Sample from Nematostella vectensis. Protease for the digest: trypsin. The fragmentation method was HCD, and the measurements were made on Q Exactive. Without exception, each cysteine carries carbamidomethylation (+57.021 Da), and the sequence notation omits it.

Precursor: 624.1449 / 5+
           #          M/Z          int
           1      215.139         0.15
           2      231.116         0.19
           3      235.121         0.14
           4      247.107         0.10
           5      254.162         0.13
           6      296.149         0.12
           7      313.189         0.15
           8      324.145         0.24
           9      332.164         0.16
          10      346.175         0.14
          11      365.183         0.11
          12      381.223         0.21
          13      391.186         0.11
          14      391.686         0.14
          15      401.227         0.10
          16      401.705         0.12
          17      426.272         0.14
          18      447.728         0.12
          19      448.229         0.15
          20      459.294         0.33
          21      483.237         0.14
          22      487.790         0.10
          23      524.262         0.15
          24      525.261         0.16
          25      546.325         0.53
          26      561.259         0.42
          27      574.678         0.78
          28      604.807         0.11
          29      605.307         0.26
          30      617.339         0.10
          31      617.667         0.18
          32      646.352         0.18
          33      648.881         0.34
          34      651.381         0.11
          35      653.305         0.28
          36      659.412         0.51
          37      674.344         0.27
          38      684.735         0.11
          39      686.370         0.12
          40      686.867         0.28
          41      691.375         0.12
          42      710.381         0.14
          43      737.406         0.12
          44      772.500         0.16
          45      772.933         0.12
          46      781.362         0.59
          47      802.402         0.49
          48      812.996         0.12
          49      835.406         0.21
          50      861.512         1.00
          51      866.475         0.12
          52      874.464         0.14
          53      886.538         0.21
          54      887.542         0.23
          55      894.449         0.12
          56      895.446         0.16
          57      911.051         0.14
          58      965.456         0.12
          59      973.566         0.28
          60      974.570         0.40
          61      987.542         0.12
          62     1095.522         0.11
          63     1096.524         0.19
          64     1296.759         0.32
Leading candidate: RPFCLQYTVMVPSLKPLVLHIHNTPR, firm, 99%
Elemental formula: C143H230N40O34S2; Intensity explained: 38%; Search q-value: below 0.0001; Protein's organism: Nematostella vectensis
Annotation: 861.512 = y15 2+, 574.678 = y15 3+, 802.402 = b6, 561.259 = b4, 648.881 = y11 2+, 1296.759 = y11, 674.344 = b5, 646.352 = a5, 332.164 = internal TVM, 911.051 = y16 2+, 483.237 = b7 2+, 426.272 = internal PSLK, 874.464 = y7, 254.162 = b2, 401.705 = b6 2+, 737.406 = y6, 987.542 = y8, 651.381 = y17 3+, 401.227 = b3